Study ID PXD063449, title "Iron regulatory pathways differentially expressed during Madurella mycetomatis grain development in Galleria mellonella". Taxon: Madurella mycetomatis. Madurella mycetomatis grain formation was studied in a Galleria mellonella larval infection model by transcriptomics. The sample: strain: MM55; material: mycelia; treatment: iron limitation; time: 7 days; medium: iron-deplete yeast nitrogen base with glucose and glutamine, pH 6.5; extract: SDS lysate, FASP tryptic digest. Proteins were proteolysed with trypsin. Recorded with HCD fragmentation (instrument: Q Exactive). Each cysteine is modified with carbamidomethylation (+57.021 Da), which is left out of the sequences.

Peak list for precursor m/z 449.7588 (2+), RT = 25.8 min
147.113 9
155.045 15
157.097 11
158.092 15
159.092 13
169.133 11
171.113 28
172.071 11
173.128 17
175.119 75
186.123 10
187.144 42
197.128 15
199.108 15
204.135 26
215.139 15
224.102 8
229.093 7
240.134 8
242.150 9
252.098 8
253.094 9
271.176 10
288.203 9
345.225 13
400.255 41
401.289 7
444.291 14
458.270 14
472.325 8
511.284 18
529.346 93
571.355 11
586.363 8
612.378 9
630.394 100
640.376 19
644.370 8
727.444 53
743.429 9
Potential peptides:
  GNPTGALLR	near certain, 99%
Modified residues: none; Calculated monoisotopic mass: 897.5032 Da; Matched intensity: 57%; Backbone bonds with an ion: 7 of 8; Protein match: histidinol-phosphate transaminase (MMYC01_201531, A0A175WGW7); Neutral mass: 897.503 Da; Peptide ends: one end was not made by the enzyme; Order not shown by the fragments: G1-N2
Annotated peaks:
147.113 9 none
155.045 15 b2-NH3
157.097 11 none
158.092 15 y1-NH3
159.092 13 none
169.133 11 none
171.113 28 int PT-CO
172.071 11 b2
173.128 17 none
175.119 75 y1
186.123 10 none
187.144 42 none
197.128 15 none
199.108 15 int PT
204.135 26 none
215.139 15 none
224.102 8 none
229.093 7 none
240.134 8 none
242.150 9 int GAL
252.098 8 b3-NH3
253.094 9 none
271.176 10 y2-NH3
288.203 9 y2
345.225 13 none
400.255 41 none
401.289 7 y3
444.291 14 none
458.270 14 none
472.325 8 y4
511.284 18 none
529.346 93 y5
571.355 11 none
586.363 8 none
612.378 9 y6-H2O
630.394 100 y6
640.376 19 none
644.370 8 none
727.444 53 y7
743.429 9 none